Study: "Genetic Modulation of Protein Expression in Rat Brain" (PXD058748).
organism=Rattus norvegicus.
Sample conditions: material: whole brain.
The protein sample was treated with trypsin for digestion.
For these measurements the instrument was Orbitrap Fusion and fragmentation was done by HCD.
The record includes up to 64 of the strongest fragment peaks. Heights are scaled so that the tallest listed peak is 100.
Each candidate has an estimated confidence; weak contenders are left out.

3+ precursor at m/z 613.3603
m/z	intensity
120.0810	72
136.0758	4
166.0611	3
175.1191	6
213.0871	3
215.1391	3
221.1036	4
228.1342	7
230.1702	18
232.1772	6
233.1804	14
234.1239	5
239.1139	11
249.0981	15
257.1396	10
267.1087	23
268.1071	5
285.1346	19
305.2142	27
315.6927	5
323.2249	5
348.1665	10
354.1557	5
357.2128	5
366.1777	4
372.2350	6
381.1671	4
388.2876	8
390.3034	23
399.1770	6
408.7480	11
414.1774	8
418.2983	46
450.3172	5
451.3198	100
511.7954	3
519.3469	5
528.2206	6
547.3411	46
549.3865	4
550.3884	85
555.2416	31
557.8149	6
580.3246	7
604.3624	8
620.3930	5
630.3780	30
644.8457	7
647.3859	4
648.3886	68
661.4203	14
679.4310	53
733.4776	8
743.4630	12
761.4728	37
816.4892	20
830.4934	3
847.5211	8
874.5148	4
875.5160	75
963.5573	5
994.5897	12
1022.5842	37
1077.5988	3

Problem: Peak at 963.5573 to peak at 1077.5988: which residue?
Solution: The spacing comes out at 114.0415. That corresponds to asparagine (N), residue mass 114.0429.

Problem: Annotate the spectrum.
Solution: 451.32 [y1], 550.39 [y2], 875.52 [b5], 120.08 [imm F], 648.39 [b3], 679.43 [y3], 547.34 [b2], 418.30 [b1], 761.47 [b4], 1022.58 [b6], 630.38 [b3-H2O], 305.21 [whole tag], 267.11 [internal-HE], 390.30 [a1], 816.49 [y4], 285.13 [internal-FH], 249.10 [internal-HE-H2O], 661.42 [y3-H2O], 994.59 [a6], 743.46 [b4-H2O], 239.11 [internal-HE-CO], 408.75 [y4++], 257.14 [internal-FH-CO], 348.17 [internal-HEV-H2O], 847.52 [a5], 733.48 [a4], 414.18 [internal-FHE], 580.32 [b7++], 644.85 [b8++], 228.13 [internal-IN], 528.22 [internal-NFHE], 399.18 [internal-NFH], 620.39 [a3], 519.35 [a2], 963.56 [y5], 366.18 [internal-HEV], 1077.60 [y6], 215.14 [internal-TI]

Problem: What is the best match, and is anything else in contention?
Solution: [+304.2071]-IETINFHEVK[+304.2071] - 0.99

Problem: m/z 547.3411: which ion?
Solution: Identity of m/z 547.3411: b2 - the first 2 residues (IE), charge 1+.